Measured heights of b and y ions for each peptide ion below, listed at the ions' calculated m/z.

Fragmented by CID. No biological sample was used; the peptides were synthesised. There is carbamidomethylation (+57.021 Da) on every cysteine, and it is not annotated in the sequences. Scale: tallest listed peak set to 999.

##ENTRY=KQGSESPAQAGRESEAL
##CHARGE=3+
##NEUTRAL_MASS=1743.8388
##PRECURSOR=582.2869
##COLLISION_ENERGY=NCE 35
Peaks
(201.1108,1) = b4^2+,(203.1390,38) = y2,(257.1608,1) = b2,(314.1823,6) = b3,(332.1816,11) = y3,
(357.6745,3) = b7^2+,(381.1931,3) = y7^2+,(393.1931,15) = b8^2+,(416.7116,14) = y8^2+,(419.2137,7) = y4,
(457.2223,44) = b9^2+,(480.7409,27) = y9^2+,(492.7409,101) = b10^2+,(516.2595,3) = y10^2+,(521.2516,8) = b11^2+,
(530.2569,8) = b5,(548.2562,7) = y5,(564.7858,19) = y11^2+,(599.3022,20) = b12^2+,(608.3018,3) = y12^2+,
(617.2889,12) = b6,(663.8235,43) = b13^2+,(672.8231,1) = y13^2+,(704.3574,5) = y6,(707.3395,115) = b14^2+,
(714.3417,1) = b7,(716.3392,1) = y14^2+,(761.3788,63) = y7,(771.8608,613) = b15^2+,(785.3788,26) = b8,
(807.3793,999) = b16^2+,(832.4159,42) = y8,(913.4374,8) = b9,(960.4745,8) = y9,(984.4745,2) = b10,
(1031.5116,1) = y10,(1041.4960,1) = b11,(1128.5643,1) = y11

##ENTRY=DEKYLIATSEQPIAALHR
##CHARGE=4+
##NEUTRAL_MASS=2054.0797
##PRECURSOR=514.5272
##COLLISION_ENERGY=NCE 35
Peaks
(156.5926,10) = y2^2+,(166.1045,2) = y4^3+,(175.1190,51) = y1,(187.0895,11) = b3^2+,(213.1346,24) = y3^2+,
(227.4783,32) = y6^3+,(245.0768,43) = b2,(259.8292,6) = y7^3+,(268.6212,7) = b4^2+,(284.1717,109) = y5^2+,
(302.5154,10) = y8^3+,(312.1779,113) = y2,(340.7137,13) = y6^2+,(345.5296,49) = y9^3+,(373.1718,64) = b3,
(374.5403,38) = y10^3+,(389.2401,172) = y7^2+,(417.2238,7) = b7^2+,(425.2619,127) = y3,(453.2694,100) = y8^2+,
(467.7477,142) = b8^2+,(469.5965,147) = y13^3+,(496.2990,325) = y4,(507.2912,2) = y14^3+,(511.2637,1) = b9^2+,
(536.2351,48) = b4,(561.3067,501) = y10^2+,(561.6457,501) = y15^3+,(567.3362,999) = y5,(575.7850,106) = b10^2+,
(604.3440,134) = y16^3+,(611.8306,833) = y11^2+,(627.6633,24) = b17^3+,(647.3491,889) = y12^2+,(647.3582,889) = y17^3+,
(649.3192,712) = b5,(688.3406,87) = b12^2+,(703.8912,74) = y13^2+,(760.4332,7) = y14^2+,(762.4033,467) = b6,
(777.4730,62) = y7,(780.4012,12) = b14^2+,(833.4404,163) = b7,(872.4618,4) = b16^2+,(905.5316,6) = y8,
(934.4880,16) = b8,(970.5336,1) = y17^2+,(1021.5201,2) = b9,(1034.5741,2) = y9,(1121.6062,1) = y10,
(1150.5626,1) = b10,(1278.6212,1) = b11

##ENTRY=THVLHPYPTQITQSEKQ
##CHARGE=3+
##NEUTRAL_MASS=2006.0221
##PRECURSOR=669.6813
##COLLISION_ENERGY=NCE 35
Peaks
(226.1368,2) = b4^2+,(239.1139,148) = b2,(246.1266,4) = y4^2+,(275.1714,42) = y2,(310.1559,7) = y5^2+,
(338.1823,124) = b3,(343.1927,59) = b6^2+,(360.6798,46) = y6^2+,(404.2140,24) = y3,(417.2218,12) = y7^2+,
(424.7243,613) = b7^2+,(451.2664,63) = b4,(473.2507,52) = b8^2+,(481.2511,14) = y8^2+,(491.2460,108) = y4,
(523.7745,96) = b9^2+,(580.3013,549) = y10^2+,(588.3253,999) = b5,(619.3046,99) = y5,(644.3458,391) = b11^2+,
(661.8329,52) = y11^2+,(685.3780,101) = b6,(694.8697,185) = b12^2+,(710.3594,506) = y12^2+,(720.3522,331) = y6,
(758.8990,124) = b13^2+,(778.8888,110) = y13^2+,(802.4150,126) = b14^2+,(833.4363,153) = y7,(835.4308,187) = y14^2+,
(848.4413,584) = b7,(866.9363,513) = b15^2+,(884.9650,854) = y15^2+,(930.9838,468) = b16^2+,(945.4941,19) = b8,
(953.4945,12) = y16^2+,(961.4949,71) = y8,(1046.5417,47) = b9,(1062.5426,37) = y9,(1159.5953,471) = y10,
(1174.6003,47) = b10,(1287.6844,25) = b11,(1322.6587,10) = y11,(1388.7321,7) = b12,(1419.7114,32) = y12,
(1516.7906,3) = b13,(1556.7704,1) = y13,(1603.8228,1) = b14,(1732.8654,1) = b15

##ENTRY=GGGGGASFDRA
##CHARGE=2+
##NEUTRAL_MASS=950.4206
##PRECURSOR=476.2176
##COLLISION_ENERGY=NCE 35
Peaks
(172.0717,22) = b3,(229.0931,60) = b4,(246.1561,50) = y2,(286.1146,95) = b5,(298.1454,12) = y5^2+,
(333.6639,4) = y6^2+,(357.1517,241) = b6,(361.1830,164) = y3,(390.6854,32) = y8^2+,(419.1961,209) = y9^2+,
(431.6938,266) = b10^2+,(444.1837,92) = b7,(447.7068,45) = y10^2+,(508.2514,366) = y4,(591.2521,32) = b8,
(595.2834,999) = y5,(666.3206,227) = y6,(706.2791,46) = b9,(723.3420,187) = y7,(780.3635,72) = y8,
(837.3849,21) = y9,(862.3802,4) = b10,(894.4064,1) = y10

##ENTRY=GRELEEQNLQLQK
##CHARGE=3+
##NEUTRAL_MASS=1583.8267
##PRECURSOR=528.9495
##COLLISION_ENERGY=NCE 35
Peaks
(172.0899,1) = b3^2+,(214.1299,11) = b2,(275.1714,80) = y2,(293.1532,22) = b5^2+,(315.2027,26) = y5^2+,
(343.1725,27) = b3,(357.6745,71) = b6^2+,(372.2242,66) = y6^2+,(388.2554,210) = y3,(421.7038,271) = b7^2+,
(436.2534,79) = y7^2+,(456.2565,72) = b4,(478.7253,222) = b8^2+,(500.7747,85) = y8^2+,(516.3140,382) = y4,
(535.2673,79) = b9^2+,(565.2960,18) = y9^2+,(585.2991,171) = b5,(599.2966,266) = b10^2+,(621.8381,1) = y10^2+,
(629.3981,196) = y5,(655.8386,174) = b11^2+,(686.3594,6) = y11^2+,(714.3417,111) = b6,(719.8679,999) = b12^2+,
(743.4410,291) = y6,(764.4099,1) = y12^2+,(842.4003,63) = b7,(871.4996,31) = y7,(956.4432,28) = b8,
(1000.5422,4) = y8,(1069.5272,10) = b9,(1129.5848,1) = y9,(1197.5858,5) = b10

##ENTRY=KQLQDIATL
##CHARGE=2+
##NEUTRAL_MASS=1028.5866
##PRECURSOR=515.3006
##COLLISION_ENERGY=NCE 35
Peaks
(233.1496,478) = y2,(257.1608,19) = b2,(304.1867,175) = y3,(307.1689,1) = b5^2+,(363.7109,12) = b6^2+,
(370.2449,93) = b3,(399.2294,99) = b7^2+,(417.2708,40) = y4,(449.7533,999) = b8^2+,(498.3035,208) = b4,
(532.2977,81) = y5,(613.3304,84) = b5,(660.3563,76) = y6,(726.4145,478) = b6,(773.4404,51) = y7,
(797.4516,825) = b7,(898.4993,443) = b8,(901.4989,3) = y8

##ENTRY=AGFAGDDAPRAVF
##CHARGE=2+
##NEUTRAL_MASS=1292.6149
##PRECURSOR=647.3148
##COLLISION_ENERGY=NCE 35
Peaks
(265.1547,31) = y2,(276.1343,131) = b3,(336.1918,5) = y3,(347.1714,137) = b4,(388.2085,1) = y7^2+,
(404.1928,55) = b5,(445.7220,3) = y8^2+,(474.2327,12) = y9^2+,(492.2929,70) = y4,(519.2198,130) = b6,
(564.7753,999) = b12^2+,(583.2855,183) = y11^2+,(589.3456,778) = y5,(611.7962,16) = y12^2+,(634.2467,92) = b7,
(660.3828,303) = y6,(705.2839,367) = b8,(775.4097,284) = y7,(802.3366,18) = b9,(890.4366,211) = y8,
(947.4581,654) = y9,(958.4377,56) = b10,(1018.4952,232) = y10,(1029.4749,205) = b11,(1128.5432,100) = b12,
(1165.5636,5) = y11,(1222.5851,1) = y12

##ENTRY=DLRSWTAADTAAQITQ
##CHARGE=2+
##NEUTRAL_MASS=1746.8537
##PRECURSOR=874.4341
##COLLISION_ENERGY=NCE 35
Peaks
(248.1241,59) = y2,(361.2082,102) = y3,(385.2194,77) = b3,(472.2514,41) = b4,(489.2667,180) = y4,
(559.2673,19) = b10^2+,(560.3038,196) = y5,(594.7858,26) = b11^2+,(630.3044,73) = b12^2+,(631.3409,143) = y6,
(658.3307,218) = b5,(694.3337,179) = b13^2+,(732.3887,186) = y7,(750.8757,571) = b14^2+,(759.3784,231) = b6,
(760.3786,138) = y14^2+,(801.3995,999) = b15^2+,(816.9207,54) = y15^2+,(830.4155,308) = b7,(847.4156,300) = y8,
(901.4526,475) = b8,(918.4527,209) = y9,(989.4898,199) = y10,(1016.4796,277) = b9,(1090.5375,177) = y11,
(1117.5272,299) = b10,(1188.5643,573) = b11,(1259.6014,535) = b12,(1276.6168,38) = y12,(1363.6488,58) = y13,
(1387.6600,437) = b13,(1500.7441,792) = b14,(1519.7500,4) = y14,(1601.7919,153) = b15

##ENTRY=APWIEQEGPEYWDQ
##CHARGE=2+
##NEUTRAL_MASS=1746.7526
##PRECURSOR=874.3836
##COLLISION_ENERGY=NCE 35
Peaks
(262.1034,94) = y2,(355.1765,70) = b3,(448.1827,262) = y3,(468.2605,214) = b4,(597.3031,325) = b5,
(611.2460,307) = y4,(725.3617,231) = b6,(740.2886,37) = y5,(837.3414,192) = y6,(854.4043,492) = b7,
(894.3629,296) = y7,(911.4258,241) = b8,(1008.4785,19) = b9,(1023.4054,157) = y8,(1137.5211,683) = b10,
(1151.4640,221) = y9,(1280.5066,205) = y10,(1300.5845,999) = b11,(1393.5907,27) = y11,(1486.6637,483) = b12,
(1601.6907,198) = b13,(1676.7228,2) = y13